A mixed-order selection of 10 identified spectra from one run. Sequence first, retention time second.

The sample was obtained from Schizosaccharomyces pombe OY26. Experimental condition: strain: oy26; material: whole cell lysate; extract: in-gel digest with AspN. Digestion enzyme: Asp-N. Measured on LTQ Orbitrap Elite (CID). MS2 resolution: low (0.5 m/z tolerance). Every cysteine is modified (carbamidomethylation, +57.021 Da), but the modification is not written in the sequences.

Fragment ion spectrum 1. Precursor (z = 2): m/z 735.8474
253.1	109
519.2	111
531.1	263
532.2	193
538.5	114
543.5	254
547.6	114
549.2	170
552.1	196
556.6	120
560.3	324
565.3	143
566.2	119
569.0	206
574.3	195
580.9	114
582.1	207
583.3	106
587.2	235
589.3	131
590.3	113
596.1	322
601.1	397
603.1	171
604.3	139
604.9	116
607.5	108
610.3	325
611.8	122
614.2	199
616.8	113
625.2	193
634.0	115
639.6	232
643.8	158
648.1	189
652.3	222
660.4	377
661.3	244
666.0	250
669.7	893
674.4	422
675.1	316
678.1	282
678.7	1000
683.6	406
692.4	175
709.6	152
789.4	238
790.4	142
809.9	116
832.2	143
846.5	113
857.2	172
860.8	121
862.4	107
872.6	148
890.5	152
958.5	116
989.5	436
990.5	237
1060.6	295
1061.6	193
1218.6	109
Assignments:
| m/z | ion |
|---|---|
| 253.1 | y(2) |
| 660.4 | b(5) |
| 678.7 | y(12)^2 |
| 683.6 | b(12)^2 |
| 789.4 | b(6) |
| 790.4 | b(6) isotope |
| 872.6 | b(7)-18 |
| 890.5 | b(7) |
| 989.5 | b(8) |
| 990.5 | b(8) isotope |
| 1060.6 | b(9) |
| 1061.6 | b(9) isotope |
| 1218.6 | b(11) |
Peptide call: DERMKETVASAFS
How sure: 99%
Retention time: 66.6 min

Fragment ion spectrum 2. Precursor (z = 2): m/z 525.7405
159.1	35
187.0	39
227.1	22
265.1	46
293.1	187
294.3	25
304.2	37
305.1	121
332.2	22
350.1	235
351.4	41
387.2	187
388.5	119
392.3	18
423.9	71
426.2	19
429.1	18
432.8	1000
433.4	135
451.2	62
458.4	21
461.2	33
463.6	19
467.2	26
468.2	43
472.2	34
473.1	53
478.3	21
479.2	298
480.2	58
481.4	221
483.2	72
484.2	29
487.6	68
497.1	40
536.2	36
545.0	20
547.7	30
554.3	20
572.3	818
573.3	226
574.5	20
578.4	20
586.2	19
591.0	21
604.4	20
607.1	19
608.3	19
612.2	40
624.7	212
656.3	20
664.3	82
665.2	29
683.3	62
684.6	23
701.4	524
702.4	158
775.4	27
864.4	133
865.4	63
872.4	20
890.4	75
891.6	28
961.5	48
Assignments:
| m/z | ion |
|---|---|
| 159.1 | a(2) |
| 187.0 | b(2) |
| 332.2 | b(3)-18 |
| 350.1 | b(3) |
| 387.2 | y(4) |
| 432.8 | y(8)^2 |
| 451.2 | a(4) |
| 461.2 | b(4)-18 |
| 468.2 | y(9)^2 |
| 479.2 | b(4) |
| 480.2 | b(4) isotope |
| 481.4 | b(9)^2 |
| 536.2 | b(5) |
| 554.3 | y(6)-18 |
| 572.3 | y(6) |
| 573.3 | y(6) isotope |
| 664.3 | b(6) |
| 665.2 | b(6) isotope |
| 683.3 | y(7)-18 |
| 701.4 | y(7) |
| 702.4 | y(7) isotope |
| 864.4 | y(8) |
| 865.4 | y(8) isotope |
| 872.4 | b(8)-18 |
| 890.4 | b(8) |
| 961.5 | b(9) |
Peptide call: DAYEGKPEAA
How sure: 99%
Retention time: 41.4 min

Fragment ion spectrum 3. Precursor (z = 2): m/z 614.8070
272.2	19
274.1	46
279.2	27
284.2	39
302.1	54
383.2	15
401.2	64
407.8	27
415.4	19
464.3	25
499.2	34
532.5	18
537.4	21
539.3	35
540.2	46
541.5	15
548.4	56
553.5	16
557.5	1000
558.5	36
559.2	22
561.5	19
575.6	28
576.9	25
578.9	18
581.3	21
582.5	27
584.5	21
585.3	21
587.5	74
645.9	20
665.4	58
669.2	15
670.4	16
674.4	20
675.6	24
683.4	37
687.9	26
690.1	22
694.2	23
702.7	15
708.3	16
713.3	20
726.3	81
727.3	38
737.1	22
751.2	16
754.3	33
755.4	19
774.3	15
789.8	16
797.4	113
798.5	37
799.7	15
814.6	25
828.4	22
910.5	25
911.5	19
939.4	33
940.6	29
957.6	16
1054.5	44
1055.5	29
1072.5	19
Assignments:
| m/z | ion |
|---|---|
| 274.1 | a(2) |
| 284.2 | b(2)-18 |
| 302.1 | b(2) |
| 401.2 | y(3) |
| 407.8 | y(7)^2 |
| 464.3 | y(8)^2 |
| 539.3 | y(4)-18 |
| 540.2 | y(4)-17 |
| 557.5 | y(4) or y(9)^2 |
| 726.3 | y(6)-17 |
| 727.3 | y(6)-17 isotope |
| 797.4 | y(7)-17 |
| 798.5 | y(7)-17 isotope |
| 828.4 | b(7) |
| 910.5 | y(8)-17 |
| 1054.5 | b(9) |
| 1055.5 | b(9) isotope |
Peptide call: DWLAGERPER
How sure: 99%
Retention time: 57.9 min

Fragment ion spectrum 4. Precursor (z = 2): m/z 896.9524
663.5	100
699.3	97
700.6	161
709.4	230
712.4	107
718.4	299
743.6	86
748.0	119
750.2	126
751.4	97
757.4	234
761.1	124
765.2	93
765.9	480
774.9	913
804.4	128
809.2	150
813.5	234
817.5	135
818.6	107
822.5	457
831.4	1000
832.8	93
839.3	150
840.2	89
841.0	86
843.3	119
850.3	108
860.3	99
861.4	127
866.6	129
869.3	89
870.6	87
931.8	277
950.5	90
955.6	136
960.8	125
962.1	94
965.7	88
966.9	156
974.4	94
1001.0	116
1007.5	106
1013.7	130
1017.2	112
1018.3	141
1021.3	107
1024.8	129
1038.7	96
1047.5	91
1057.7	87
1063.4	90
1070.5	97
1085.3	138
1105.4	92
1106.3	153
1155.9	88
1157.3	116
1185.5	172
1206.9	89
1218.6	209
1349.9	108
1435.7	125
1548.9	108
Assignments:
| m/z | ion |
|---|---|
| 699.3 | b(8) |
| 774.9 | b(15)^2 |
| 822.5 | b(16)-18^2 |
| 831.4 | b(16)^2 |
| 955.6 | b(10) |
| 1038.7 | b(11)-18 |
| 1185.5 | b(12) |
| 1349.9 | y(12) |
| 1435.7 | b(14) |
| 1548.9 | b(15) |
Peptide call: DPGSSPASKQTESYLLL
How sure: 99%
Retention time: 95.8 min

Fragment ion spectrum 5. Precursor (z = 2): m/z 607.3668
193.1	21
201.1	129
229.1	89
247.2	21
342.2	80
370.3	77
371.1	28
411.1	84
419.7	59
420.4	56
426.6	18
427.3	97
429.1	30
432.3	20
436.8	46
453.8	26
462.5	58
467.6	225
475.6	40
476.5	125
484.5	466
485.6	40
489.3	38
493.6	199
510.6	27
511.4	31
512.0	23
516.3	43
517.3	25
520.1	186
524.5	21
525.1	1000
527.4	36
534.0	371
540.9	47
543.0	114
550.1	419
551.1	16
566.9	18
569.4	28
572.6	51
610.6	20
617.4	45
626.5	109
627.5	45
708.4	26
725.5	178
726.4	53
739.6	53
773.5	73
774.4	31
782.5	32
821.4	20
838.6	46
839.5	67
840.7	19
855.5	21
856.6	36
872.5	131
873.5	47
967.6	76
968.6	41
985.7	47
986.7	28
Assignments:
| m/z | ion |
|---|---|
| 201.1 | a(2) |
| 229.1 | b(2) |
| 247.2 | y(2) |
| 342.2 | b(3) |
| 432.3 | y(4) |
| 436.8 | y(8)^2 |
| 484.5 | b(9)^2 or y(9)-18^2 |
| 489.3 | y(5) |
| 493.6 | y(9)^2 |
| 534.0 | b(10)^2 |
| 550.1 | y(10)^2 |
| 569.4 | a(5) |
| 617.4 | y(6) |
| 708.4 | b(6)-17 |
| 725.5 | b(6) |
| 726.4 | b(6) isotope |
| 773.5 | y(7) |
| 774.4 | y(7) isotope |
| 782.5 | b(7) |
| 821.4 | b(8)-18 |
| 839.5 | b(8) |
| 840.7 | b(8) isotope |
| 855.5 | y(8)-17 |
| 872.5 | y(8) |
| 873.5 | y(8) isotope |
| 985.7 | y(9) |
| 986.7 | y(9) isotope |
Peptide call: DLIVRKGGKVE
How sure: 99%
Retention time: 39.4 min

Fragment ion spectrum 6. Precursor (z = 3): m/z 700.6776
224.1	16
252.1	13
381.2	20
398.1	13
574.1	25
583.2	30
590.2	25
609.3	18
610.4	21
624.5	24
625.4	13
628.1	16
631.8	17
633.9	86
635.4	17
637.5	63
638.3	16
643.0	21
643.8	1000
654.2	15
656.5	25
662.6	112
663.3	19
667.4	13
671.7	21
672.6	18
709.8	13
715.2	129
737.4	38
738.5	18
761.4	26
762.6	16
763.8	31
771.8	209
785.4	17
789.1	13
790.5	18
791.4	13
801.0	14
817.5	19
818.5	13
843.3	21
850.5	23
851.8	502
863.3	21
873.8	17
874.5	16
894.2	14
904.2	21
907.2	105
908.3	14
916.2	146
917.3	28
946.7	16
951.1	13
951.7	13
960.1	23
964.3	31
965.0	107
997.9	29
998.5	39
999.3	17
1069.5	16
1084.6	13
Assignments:
| m/z | ion |
|---|---|
| 590.2 | y(9)^2 |
| 624.5 | y(10)-18^2 |
| 643.8 | y(15)^3 |
| 662.6 | y(16)^3 or y(5) |
| 715.2 | y(11)^2 |
| 771.8 | y(12)^2 |
| 851.8 | y(13)^2 |
| 907.2 | y(14)-18^2 |
| 916.2 | y(14)^2 |
| 960.1 | b(16)^2 |
| 965.0 | y(15)^2 |
Peptide call: DGPECLYSFLKKFGYIY
How sure: 99%
Retention time: 128.8 min

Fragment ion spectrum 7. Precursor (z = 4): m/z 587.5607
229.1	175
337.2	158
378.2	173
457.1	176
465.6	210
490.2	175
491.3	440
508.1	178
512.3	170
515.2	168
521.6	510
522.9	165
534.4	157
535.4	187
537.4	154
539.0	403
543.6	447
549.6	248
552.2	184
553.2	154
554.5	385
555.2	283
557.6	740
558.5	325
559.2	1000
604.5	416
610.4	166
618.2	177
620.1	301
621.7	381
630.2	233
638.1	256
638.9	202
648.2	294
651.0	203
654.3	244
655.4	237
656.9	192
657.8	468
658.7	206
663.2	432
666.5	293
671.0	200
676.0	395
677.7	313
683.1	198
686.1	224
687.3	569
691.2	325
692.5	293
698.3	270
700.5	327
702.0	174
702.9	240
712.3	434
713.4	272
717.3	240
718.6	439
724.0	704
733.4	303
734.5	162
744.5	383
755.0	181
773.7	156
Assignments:
| m/z | ion |
|---|---|
| 378.2 | y(3) |
| 491.3 | y(4) |
| 604.5 | y(5) |
| 621.7 | b(10)^2 |
| 656.9 | b(11)^2 |
| 700.5 | b(12)^2 |
| 724.0 | b(19)^3 |
| 733.4 | y(6) |
| 734.5 | y(6) isotope |
Peptide call: DRVRELCIAKASSQEILKAC
How sure: 99%
Retention time: 66.9 min

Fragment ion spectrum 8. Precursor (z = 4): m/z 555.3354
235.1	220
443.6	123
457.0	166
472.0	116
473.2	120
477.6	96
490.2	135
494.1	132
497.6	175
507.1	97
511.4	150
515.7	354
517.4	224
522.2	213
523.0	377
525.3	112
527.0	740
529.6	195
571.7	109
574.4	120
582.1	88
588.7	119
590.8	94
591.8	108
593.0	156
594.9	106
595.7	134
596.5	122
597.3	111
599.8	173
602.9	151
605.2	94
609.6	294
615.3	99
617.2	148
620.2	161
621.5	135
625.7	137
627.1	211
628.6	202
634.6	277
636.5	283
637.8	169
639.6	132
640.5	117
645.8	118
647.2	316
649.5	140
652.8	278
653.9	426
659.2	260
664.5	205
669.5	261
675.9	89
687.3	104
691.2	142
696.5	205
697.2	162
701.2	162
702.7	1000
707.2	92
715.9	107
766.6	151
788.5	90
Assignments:
| m/z | ion |
|---|---|
| 235.1 | a(2) |
| 515.7 | b(8)^2 |
| 574.4 | y(4) |
| 594.9 | y(9)^2 |
| 653.9 | b(10)^2 |
| 659.2 | y(10)^2 |
| 687.3 | y(5) |
| 702.7 | b(11)^2 |
| 715.9 | y(11)^2 |
| 766.6 | b(12)^2 |
| 788.5 | b(6) |
Peptide call: DFLRQKNKYLPKIKKWI
How sure: 99%
Retention time: 67.0 min

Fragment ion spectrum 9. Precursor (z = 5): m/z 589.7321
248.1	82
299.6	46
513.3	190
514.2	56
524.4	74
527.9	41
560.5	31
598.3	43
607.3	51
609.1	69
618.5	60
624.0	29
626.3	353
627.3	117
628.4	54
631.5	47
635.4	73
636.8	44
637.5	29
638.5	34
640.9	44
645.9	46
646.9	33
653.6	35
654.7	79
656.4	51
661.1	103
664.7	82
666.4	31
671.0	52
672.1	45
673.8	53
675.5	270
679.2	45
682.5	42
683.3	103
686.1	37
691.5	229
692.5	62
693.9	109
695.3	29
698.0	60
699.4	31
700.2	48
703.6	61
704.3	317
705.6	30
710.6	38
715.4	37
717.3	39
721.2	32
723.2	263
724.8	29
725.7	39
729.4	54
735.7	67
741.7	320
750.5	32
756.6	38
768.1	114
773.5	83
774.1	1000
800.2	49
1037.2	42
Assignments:
| m/z | ion |
|---|---|
| 248.1 | y(2) |
| 513.3 | b(5) |
| 514.2 | b(5) isotope |
| 607.3 | y(5) |
| 626.3 | b(6) |
| 627.3 | b(6) isotope |
| 661.1 | y(17)^3 |
| 683.3 | y(12)^2 |
| 723.2 | b(7) |
| 741.7 | y(19)^3 |
| 756.6 | y(13)^2 |
| 768.1 | y(20)-18^3 or y(20)-17^3 |
| 774.1 | y(20)^3 |
Peptide call: DRALGLPIERPKSFSTEALKKMVETK
How sure: 99%
Retention time: 78.5 min

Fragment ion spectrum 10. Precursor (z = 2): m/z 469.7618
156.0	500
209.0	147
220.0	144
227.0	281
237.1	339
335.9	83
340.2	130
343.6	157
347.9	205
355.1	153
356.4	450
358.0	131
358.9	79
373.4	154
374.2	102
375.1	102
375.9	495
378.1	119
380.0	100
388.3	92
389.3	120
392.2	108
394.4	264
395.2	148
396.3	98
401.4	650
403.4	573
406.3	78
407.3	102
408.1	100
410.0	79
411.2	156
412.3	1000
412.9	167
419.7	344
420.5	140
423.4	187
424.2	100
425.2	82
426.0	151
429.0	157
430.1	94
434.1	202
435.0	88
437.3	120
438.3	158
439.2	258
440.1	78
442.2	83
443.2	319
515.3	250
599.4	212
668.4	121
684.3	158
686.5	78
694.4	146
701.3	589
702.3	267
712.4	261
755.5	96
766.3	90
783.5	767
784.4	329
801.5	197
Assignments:
| m/z | ion |
|---|---|
| 156.0 | y(1) |
| 209.0 | y(2)-18 |
| 227.0 | y(2) |
| 340.2 | y(3) |
| 412.3 | y(7)^2 |
| 599.4 | b(5) |
| 694.4 | b(6)-18 |
| 712.4 | b(6) |
| 766.3 | b(7)-17 |
| 783.5 | b(7) |
| 784.4 | b(7) isotope |
Peptide call: DRAQKIAH
How sure: 98%
Retention time: 25.0 min